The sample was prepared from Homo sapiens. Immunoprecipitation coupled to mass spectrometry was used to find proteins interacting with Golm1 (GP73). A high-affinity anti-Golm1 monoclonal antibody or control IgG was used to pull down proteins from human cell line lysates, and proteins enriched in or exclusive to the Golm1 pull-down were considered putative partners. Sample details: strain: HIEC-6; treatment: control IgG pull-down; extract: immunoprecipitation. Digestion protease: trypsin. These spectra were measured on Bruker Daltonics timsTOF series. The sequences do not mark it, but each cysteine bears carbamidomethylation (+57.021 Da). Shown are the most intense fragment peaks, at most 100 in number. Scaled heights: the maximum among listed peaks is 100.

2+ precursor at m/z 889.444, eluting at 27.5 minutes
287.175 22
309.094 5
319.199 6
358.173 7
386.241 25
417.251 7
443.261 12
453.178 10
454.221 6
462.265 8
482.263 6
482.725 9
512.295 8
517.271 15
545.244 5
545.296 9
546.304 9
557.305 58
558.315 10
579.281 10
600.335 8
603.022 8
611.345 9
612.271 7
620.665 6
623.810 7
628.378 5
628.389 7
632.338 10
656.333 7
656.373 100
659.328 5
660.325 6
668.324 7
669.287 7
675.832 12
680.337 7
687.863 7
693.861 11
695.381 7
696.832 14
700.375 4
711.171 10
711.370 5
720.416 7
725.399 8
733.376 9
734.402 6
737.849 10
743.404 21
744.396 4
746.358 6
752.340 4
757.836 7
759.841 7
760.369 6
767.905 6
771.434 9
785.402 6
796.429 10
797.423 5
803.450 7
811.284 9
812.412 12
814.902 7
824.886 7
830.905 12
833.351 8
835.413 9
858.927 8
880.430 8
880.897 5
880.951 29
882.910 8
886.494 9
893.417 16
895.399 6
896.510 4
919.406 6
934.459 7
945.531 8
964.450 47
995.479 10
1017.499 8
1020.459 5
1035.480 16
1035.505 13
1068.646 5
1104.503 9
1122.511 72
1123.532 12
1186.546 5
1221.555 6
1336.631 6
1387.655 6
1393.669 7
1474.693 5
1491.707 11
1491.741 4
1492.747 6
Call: (+26.02)-IFVGNVSAACTSQELR [90%]
Matched intensity: 49%
Backbone bonds with an ion: 12 of 15
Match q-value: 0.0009
Protein: RNA-binding protein 14 (RBM14, Q96PK6)
Residues: 81-96
Measured neutral mass: 1776.873 Da
Annotated peaks: 287.175 = b2+; 358.173 = int(GNVS); 386.241 = b3+; 417.251 = y3+; 443.261 = b4+; 482.725 = y8++; 545.296 = y4+; 557.305 = b5+; 628.378 = a6+; 632.338 = y5+; 656.373 = b6+; 668.324 = y12++; 696.832 = y13++; 725.399 = b7-H2O+; 733.376 = y6+; 737.849 = y14-NH3++; 743.404 = b7+; 746.358 = y14++; 796.429 = b8-H2O+; 797.423 = b8-NH3+; 880.430 = prec-H2O++; 893.417 = y7+; 964.450 = y8+; 1035.480 = y9+; 1104.503 = y10-H2O+; 1122.511 = y10+; 1474.693 = y14-NH3+; 1491.707 = y14+